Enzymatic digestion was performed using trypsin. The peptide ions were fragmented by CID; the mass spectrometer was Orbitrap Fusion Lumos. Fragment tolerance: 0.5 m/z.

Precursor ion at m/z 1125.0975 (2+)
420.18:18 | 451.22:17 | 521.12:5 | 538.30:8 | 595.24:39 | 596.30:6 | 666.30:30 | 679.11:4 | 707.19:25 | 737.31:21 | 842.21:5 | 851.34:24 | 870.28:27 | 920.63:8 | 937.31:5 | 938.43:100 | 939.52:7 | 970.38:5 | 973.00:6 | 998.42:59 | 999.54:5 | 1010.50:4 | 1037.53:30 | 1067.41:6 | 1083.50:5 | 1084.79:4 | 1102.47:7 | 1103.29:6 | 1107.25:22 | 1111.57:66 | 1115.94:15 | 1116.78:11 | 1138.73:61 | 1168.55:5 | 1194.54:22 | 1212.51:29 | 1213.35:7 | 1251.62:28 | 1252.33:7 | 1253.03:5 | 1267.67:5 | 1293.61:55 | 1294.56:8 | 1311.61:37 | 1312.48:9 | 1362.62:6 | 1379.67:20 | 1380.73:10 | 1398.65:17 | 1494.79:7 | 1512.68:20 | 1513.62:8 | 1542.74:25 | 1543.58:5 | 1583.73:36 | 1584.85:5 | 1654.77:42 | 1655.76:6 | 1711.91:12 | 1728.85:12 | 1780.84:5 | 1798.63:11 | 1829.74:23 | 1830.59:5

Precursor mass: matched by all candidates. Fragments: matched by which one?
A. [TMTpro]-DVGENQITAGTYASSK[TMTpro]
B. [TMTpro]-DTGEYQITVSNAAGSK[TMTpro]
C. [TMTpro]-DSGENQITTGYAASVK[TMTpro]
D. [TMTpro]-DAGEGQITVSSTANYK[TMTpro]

Best fit: B
A count of matched b and y ions gives 7 for A, 28 for B, 5 for C and 5 for D.

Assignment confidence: firm, 99%
Fragment annotation:
420.18 b1
451.22 y1
521.12 b2
538.30 y2
595.24 y3
596.30 y3 13C
666.30 y4
707.19 b4
737.31 y5
842.21 a5
851.34 y6
870.28 b5
938.43 y7
939.52 y7 13C
970.38 a6
998.42 b6
999.54 b6 13C
1037.53 y8
1083.50 a7
1111.57 b7
1115.94 prec-H2O²⁺
1138.73 y9
1194.54 b8-H2O
1212.51 b8
1213.35 b8 13C
1251.62 y10
1293.61 b9-H2O
1311.61 b9
1312.48 b9 13C
1362.62 y11-NH3
1379.67 y11
1380.73 y11 13C
1398.65 b10
1494.79 b11-H2O
1512.68 b11
1513.62 b11 13C
1542.74 y12
1543.58 y12 13C
1583.73 b12
1584.85 b12 13C
1654.77 b13
1655.76 b13 13C
1711.91 b14 or y14-NH3
1728.85 y14
1780.84 b15-H2O
1829.74 y15
1830.59 y15 13C